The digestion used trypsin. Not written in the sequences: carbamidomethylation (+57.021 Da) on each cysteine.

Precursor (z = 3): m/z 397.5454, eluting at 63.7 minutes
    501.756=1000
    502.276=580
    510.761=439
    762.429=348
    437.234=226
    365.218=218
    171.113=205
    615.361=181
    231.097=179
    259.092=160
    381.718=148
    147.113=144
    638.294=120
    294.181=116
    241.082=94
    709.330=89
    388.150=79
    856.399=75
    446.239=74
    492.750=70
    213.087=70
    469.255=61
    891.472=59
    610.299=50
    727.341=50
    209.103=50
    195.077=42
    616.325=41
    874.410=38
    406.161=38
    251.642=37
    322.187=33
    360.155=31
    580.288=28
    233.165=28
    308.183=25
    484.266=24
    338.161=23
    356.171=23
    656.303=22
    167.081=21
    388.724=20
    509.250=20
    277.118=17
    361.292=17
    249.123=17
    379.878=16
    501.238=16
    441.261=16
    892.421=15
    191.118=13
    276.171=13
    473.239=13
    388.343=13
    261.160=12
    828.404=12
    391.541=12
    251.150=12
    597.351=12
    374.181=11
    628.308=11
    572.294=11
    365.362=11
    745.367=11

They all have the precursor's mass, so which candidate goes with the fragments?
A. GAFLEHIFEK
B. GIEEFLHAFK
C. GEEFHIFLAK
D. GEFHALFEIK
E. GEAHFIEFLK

Choice B, GIEEFLHAFK. Matching the b and y ions to the spectrum gives 1 for A, 13 for B, 1 for C, 1 for D and 1 for E.

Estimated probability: 0.99
Assigned peaks: 501.76 = y(8)-18^2 | 502.28 = y(4) | 510.76 = y(8)^2 | 762.43 = y(6) | 437.23 = y(7)-18^2 | 365.22 = y(3) | 171.11 = b(2) | 615.36 = y(5) | 231.10 = internal-EE-28 | 259.09 = internal-EE | 381.72 = y(6)^2 | 147.11 = y(1) | 294.18 = y(2) | 241.08 = internal-EE-18 | 388.15 = internal-EEF-18 | 446.24 = y(7)^2 | 469.26 = internal-FLHA | 891.47 = y(7) | 209.10 = internal-HA | 406.16 = internal-EEF | 251.64 = y(4)^2 | 322.19 = internal-LHA | 233.17 = internal-FL-28 | 308.18 = y(5)^2 | 484.27 = y(4)-18 | 356.17 = internal-HAF | 277.12 = internal-EF | 249.12 = internal-EF-28 | 276.17 = y(2)-18 | 261.16 = internal-FL | 391.54 = parent-18^3 | 251.15 = internal-LH